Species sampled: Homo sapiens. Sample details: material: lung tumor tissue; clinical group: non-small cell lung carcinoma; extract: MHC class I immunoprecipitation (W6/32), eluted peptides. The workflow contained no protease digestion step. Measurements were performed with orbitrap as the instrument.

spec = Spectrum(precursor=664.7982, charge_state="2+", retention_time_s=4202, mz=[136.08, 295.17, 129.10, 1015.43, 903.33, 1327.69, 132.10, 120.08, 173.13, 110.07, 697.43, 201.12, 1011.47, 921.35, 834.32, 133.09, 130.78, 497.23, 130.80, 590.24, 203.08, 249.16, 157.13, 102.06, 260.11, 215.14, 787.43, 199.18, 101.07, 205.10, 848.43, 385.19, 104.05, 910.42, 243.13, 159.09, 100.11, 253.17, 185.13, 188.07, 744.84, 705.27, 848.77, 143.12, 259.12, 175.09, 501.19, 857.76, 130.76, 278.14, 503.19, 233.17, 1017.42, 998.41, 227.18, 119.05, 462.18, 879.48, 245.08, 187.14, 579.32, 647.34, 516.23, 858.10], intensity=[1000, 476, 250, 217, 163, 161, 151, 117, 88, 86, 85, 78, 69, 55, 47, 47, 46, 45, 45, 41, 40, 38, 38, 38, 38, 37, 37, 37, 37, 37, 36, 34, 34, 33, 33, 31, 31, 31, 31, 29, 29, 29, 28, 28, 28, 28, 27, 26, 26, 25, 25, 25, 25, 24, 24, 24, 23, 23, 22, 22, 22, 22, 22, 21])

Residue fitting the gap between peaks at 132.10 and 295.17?
Here the gap is 163.07, a match for tyrosine (Y) with its residue mass of 163.06.

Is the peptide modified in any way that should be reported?
The answer is no.

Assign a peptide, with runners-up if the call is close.
AMMQQDESIYL
Estimated probability: 99%
Competing matches: none

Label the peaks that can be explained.
136.08 imm Y | 295.17 y2 | 903.33 b8-H2O | 132.10 y1 | 173.13 internal SI-CO | 201.12 internal SI | 921.35 b8 | 834.32 b7 | 590.24 b5 | 203.08 b2 | 102.06 imm E | 260.11 internal MQ | 101.07 imm Q | 104.05 imm M | 705.27 b6 | 175.09 a2 | 501.19 internal QQDE | 503.19 internal MQQD | 462.18 b4 | 245.08 internal DE

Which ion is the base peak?
The signal at m/z 136.08 corresponds to imm Y, namely the immonium ion of tyrosine.

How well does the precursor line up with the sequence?
Error +2.3 ppm vs. calculated m/z 664.7967.